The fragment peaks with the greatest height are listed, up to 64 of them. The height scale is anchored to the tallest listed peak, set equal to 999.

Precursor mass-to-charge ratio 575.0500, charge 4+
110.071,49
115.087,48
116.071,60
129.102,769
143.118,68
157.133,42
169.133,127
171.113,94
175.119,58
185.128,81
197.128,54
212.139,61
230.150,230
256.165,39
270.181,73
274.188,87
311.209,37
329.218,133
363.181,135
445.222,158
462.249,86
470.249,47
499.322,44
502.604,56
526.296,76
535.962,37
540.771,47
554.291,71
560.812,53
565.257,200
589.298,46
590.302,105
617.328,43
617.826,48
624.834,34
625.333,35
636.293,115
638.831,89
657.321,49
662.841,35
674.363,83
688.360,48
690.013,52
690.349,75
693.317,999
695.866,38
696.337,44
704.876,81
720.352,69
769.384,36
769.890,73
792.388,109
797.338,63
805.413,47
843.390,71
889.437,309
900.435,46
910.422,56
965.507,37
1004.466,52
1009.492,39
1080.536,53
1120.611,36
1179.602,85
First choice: TKVAVISHDDKVDPVGACVGMR
Certainty: confident
Close rivals: none in contention
Mods: none
Theoretical neutral mass: 2296.1668 Da
Matched intensity: 57%
Bonds covered: 13 of 21
Protein: Transcription termination/antitermination protein NusA (nusA, B2UQQ4)
Location: 238-259
Organism: Akkermansia muciniphila
Neutral mass: 2296.171 Da
Order not shown by the fragments: T1-K2, A4-V5, S7-V12, G20-M21
Peak labels: 693.317 -> y7; 889.437 -> y9; 230.150 -> b2; 565.257 -> y5; 445.222 -> y9^2; 363.181 -> y3; 329.218 -> b3; 169.133 -> int. PV-28; 636.293 -> y6; 792.388 -> y8; 171.113 -> int. VA; 462.249 -> y4; 704.876 -> b13^2; 690.349 -> y20^3 iso1; 270.181 -> int. VAV; 843.390 -> y16^2; 143.118 -> int. VA-28; 212.139 -> b2-18; 175.119 -> y1; 502.604 -> b14^3; 197.128 -> int. PV; 690.013 -> y20^3; 1004.466 -> y10; 110.071 -> imm. H; 470.249 -> b13^3; 499.322 -> b5; 695.866 -> b13-18^2; 311.209 -> b3-18

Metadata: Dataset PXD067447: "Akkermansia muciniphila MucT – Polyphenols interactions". The sample was obtained from Akkermansia muciniphila ATCC BAA-835. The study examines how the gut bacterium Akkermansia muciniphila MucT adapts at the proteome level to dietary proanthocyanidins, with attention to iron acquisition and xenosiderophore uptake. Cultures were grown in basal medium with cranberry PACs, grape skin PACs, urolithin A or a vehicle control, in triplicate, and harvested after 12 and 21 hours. Sample conditions: strain: MucT (ATCC BAA-835); material: cells; medium: basal medium; treatment: vehicle control; time: 21 h. Proteins were proteolysed with trypsin. Run on Orbitrap Exploris 480, fragmented with HCD.